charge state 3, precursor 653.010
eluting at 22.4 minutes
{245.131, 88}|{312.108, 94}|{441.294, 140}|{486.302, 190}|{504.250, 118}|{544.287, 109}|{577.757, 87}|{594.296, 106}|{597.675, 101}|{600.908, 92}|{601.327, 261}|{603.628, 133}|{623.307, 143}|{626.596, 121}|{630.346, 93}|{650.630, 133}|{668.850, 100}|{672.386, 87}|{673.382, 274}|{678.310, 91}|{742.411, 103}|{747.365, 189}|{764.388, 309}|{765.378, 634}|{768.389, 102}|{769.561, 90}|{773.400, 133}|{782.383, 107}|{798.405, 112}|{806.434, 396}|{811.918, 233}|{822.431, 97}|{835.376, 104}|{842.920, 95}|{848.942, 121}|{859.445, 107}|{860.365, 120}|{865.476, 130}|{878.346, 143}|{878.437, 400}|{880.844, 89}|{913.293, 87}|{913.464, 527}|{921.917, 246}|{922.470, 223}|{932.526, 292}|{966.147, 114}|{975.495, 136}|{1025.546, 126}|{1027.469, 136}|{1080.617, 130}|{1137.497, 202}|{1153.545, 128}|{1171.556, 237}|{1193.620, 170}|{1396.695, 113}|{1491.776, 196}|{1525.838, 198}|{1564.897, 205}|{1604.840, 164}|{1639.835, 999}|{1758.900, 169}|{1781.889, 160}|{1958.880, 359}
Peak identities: {"932.526": "y7", "1193.620": "y9", "922.470": "y15++", "601.327": "b6", "764.388": "b7", "878.437": "b8", "1639.835": "b14", "913.464": "b15++", "747.365": "b7-NH3", "504.250": "b9-H2O++", "811.918": "b14-NH3++", "486.302": "KPFL internal", "544.287": "PFLW internal"}
Top candidate: ISAKSNYNFEKPFLWL
Estimated probability: 90%
Not ruled out: none in contention
Molecular formula: C95H137N21O24
Monoisotopic mass: 1956.0145 Da
Bonds covered: 7 of 15
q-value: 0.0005
Observed mass: 1956.008 Da
Order taken from the database: S2-N6, E10-L14

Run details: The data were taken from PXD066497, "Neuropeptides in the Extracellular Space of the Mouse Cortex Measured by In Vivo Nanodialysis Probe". Origin (species): Mus musculus. No protease was added before measurement. For these measurements the instrument was timsTOF Pro.